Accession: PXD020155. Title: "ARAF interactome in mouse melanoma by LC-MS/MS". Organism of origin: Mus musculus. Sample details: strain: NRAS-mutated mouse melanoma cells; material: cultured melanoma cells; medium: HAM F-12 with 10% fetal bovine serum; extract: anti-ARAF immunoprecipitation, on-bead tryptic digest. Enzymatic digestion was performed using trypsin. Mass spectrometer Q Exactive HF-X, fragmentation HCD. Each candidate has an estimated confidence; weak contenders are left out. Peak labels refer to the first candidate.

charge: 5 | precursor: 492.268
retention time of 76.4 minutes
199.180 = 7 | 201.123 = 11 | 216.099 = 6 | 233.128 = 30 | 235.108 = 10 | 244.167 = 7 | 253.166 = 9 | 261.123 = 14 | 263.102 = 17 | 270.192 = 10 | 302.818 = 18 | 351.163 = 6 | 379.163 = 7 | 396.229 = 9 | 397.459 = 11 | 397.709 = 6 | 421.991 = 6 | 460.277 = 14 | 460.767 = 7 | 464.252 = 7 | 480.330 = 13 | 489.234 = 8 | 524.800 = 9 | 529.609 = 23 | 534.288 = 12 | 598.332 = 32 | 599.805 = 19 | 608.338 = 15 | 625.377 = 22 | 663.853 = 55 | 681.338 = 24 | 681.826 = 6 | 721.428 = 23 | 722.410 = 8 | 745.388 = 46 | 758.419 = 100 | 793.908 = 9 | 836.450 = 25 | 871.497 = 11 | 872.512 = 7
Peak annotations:
- 460.277: y7 2+
- 524.800: y8 2+
- 598.332: y9 2+
- 663.853: y10 2+
- 745.388: y11 2+
- 793.908: y12 2+
- 529.609: y12 3+
- 270.192: b2
- 480.330: b4
- 758.419: b6
- 871.497: b7
- 681.338: b16 3+
- 253.166: b2-NH3
- 625.377: b5-H2O
- 233.128: PY-CO internal
- 261.123: PY internal
- 489.234: PLYD internal
Sequence: LRPLYDIPYMFEAREFLRK (confidence 99%)
PTMs: none
Molecular formula: C116H177N29O28S
Bond coverage: 10 of 18
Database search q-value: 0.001
From protein: Staphylococcal nuclease domain-containing protein 1 (Snd1, Q78PY7)
Location: 390-408
Precursor neutral mass: 2456.304 Da